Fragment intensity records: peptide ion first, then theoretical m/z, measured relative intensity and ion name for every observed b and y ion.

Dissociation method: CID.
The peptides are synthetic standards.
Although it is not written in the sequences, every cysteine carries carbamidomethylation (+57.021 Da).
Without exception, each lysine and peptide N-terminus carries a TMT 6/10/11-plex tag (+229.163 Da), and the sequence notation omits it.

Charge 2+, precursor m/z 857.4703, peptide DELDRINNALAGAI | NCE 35
1. '331.1976','1' "y4"
2. '345.1971','8' "b1"
3. '474.2397','6' "b2"
4. '543.2931','3' "b7++"
5. '587.3238','3' "b3"
6. '600.3145','12' "b8++"
7. '620.8541','1' "y12++"
8. '635.8331','27' "b9++"
9. '692.3751','61' "b10++"
10. '702.3508','35' "b4"
11. '727.8937','51' "b11++"
12. '743.4046','1' "y8"
13. '756.4044','100' "b12++"
14. '791.9230','83' "b13++"
15. '971.5359','3' "b6"
16. '1012.5898','29' "y10"
17. '1085.5789','3' "b7"
18. '1127.6167','3' "y11"
19. '1199.6218','3' "b8"
20. '1240.7008','6' "y12"
21. '1270.6589','5' "b9"
22. '1369.7434','7' "y13"
23. '1383.7429','6' "b10"
24. '1454.7800','3' "b11"
25. '1511.8015','1' "b12"

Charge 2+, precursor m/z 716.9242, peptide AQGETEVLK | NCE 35
1. '301.2073','44' "b1"
2. '359.2390','4' "y4++"
3. '376.2757','100' "y1"
4. '429.2659','39' "b2"
5. '486.2874','19' "b3"
6. '489.3598','75' "y2"
7. '566.8242','2' "y8++"
8. '588.4282','83' "y3"
9. '615.3300','88' "b4"
10. '818.5185','87' "y5"
11. '845.4202','99' "b6"
12. '944.4886','92' "b7"
13. '947.5611','18' "y6"
14. '1004.5825','77' "y7"
15. '1057.5728','79' "b8"
16. '1132.6411','36' "y8"

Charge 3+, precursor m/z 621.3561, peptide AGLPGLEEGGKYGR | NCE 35
1. '232.1404','1' "y2"
2. '301.2073','10' "b1"
3. '358.2288','21' "b2"
4. '376.7345','3' "y4++"
5. '395.2037','4' "y3"
6. '405.2452','5' "y5++"
7. '433.7559','100' "y6++"
8. '471.3128','61' "b3"
9. '562.7985','5' "y8++"
10. '568.3656','3' "b4"
11. '625.3871','24' "b5"
12. '647.8513','5' "y10++"
13. '696.3777','74' "y11++"
14. '734.4322','21' "b11++"
15. '738.4711','21' "b6"
16. '752.4617','7' "y4"
17. '781.4304','22' "y13++"
18. '809.4831','3' "y5"
19. '815.9639','15' "b12++"
20. '844.4746','44' "b13++"
21. '866.5046','14' "y6"
22. '867.5137','43' "b7"
23. '995.5472','8' "y7"
24. '996.5563','25' "b8"
25. '1053.5778','1' "b9"
26. '1124.5897','4' "y8"
27. '1237.6738','5' "y9"
28. '1294.6953','2' "y10"
29. '1391.7480','8' "y11"